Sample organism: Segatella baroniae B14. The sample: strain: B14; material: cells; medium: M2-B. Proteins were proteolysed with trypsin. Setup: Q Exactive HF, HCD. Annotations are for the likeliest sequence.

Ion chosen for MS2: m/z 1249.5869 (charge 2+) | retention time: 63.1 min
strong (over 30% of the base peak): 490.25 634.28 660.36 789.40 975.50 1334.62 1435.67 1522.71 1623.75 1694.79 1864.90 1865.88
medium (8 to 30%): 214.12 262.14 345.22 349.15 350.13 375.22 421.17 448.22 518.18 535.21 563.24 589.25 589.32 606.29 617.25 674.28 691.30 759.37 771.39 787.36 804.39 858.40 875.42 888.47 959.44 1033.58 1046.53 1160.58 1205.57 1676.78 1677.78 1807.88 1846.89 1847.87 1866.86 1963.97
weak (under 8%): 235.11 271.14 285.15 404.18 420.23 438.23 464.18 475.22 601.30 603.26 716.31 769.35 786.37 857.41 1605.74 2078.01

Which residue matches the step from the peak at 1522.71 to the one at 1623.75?
A gap of 101.04 fits threonine (T), residue mass 101.05.

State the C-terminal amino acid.
Lysine (K).

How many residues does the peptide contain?
Number of residues: 24.

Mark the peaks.
1864.90	y18
1694.79	y16
1623.75	y15
1522.71	y14
490.25	y4
789.40	y7
634.28	b6
975.50	y9
660.36	y6
1334.62	y12
1435.67	y13
535.21	b5
787.36	b8-NH3
350.13	b3
674.28	b7-NH3
617.25	b6-NH3
1046.53	y10
1160.58	y11
518.18	b5-NH3
1807.88	y17
888.47	y8
262.14	y2
349.15	internal-YAN
804.39	b8
858.40	b9-NH3
1963.97	y19
421.17	b4
589.32	y5
375.22	y3
875.42	b9
691.30	b7
1846.89	y18-H2O
1847.87	y18-NH3
1677.78	y16-NH3
448.22	internal-YANV
606.29	a6
1676.78	y16-H2O
959.44	b10-NH3
1205.57	y23-NH3^2
771.39	y7-H2O
214.12	internal-NV
786.37	b8-H2O
235.11	internal-YA
1605.74	y15-H2O
2078.01	y20
285.15	internal-ANV
857.41	b9-H2O
464.18	internal-DYAN
271.14	internal-NVG

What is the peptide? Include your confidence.
ADYANVGLATSTC(pam)NASVEAVDIDK (0.90)

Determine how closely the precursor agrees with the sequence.
Referenced to the computed m/z of 1249.5894, the error is -2.0 ppm.

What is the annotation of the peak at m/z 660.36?
At m/z 660.36: y6, corresponding to the last 6 residues (AVDIDK), charge 1+.

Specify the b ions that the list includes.
b3, b4, b5, b6, b7, b8 and b9.